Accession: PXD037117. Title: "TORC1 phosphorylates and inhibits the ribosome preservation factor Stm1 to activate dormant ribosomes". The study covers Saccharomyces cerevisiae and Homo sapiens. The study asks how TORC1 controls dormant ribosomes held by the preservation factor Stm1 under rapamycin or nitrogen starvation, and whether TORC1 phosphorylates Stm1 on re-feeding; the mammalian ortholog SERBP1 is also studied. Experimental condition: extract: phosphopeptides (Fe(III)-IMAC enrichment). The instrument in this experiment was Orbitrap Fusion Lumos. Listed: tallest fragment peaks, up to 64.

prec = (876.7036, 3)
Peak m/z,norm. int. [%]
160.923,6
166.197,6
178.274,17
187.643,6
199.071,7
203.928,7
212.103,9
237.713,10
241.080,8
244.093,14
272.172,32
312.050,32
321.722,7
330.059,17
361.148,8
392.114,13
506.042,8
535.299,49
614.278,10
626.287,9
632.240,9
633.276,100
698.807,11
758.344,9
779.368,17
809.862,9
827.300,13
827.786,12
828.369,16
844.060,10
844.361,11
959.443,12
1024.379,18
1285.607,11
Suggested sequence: no reliable match